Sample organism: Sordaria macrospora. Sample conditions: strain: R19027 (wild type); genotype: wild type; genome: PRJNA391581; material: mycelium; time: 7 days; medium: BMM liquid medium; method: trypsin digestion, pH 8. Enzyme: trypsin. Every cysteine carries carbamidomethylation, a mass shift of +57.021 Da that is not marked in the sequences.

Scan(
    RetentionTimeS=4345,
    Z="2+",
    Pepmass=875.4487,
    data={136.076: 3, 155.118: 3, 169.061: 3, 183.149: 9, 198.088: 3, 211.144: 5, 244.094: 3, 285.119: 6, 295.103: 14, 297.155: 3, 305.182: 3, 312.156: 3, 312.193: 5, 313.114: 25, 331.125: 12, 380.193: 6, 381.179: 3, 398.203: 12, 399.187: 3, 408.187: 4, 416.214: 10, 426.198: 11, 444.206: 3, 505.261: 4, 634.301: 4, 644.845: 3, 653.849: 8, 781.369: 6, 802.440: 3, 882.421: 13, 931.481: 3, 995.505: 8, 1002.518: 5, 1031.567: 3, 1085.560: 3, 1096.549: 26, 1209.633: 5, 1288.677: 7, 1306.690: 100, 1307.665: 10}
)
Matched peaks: y3 = 305.182, y5 = 505.261, y6 = 634.301, y7 = 781.369, y8 = 882.421, y9 = 995.505, y10 = 1096.549, y11 = 1209.633, y12 = 1306.690, y12^2+ = 653.849, b3 = 244.094, b4 = 331.125, b5 = 444.206, y12-H2O = 1288.677, y12-H2O^2+ = 644.845, b2-H2O = 169.061, b4-H2O = 313.114, b5-H2O = 426.198, a5 = 416.214, int IP-CO = 183.149, int IP = 211.144, int PIT = 312.193
Possible peptides:
#1 EGGSIPITLTFEEATGK [99%]
Mass error: -0.2 ppm; Matched intensity: 76%; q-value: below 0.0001; From protein: Peptidase M20 dimerisation domain-containing protein (SMACR_06937, A0A8S8ZS56); Location: 470-486; Neutral mass: 1748.883 Da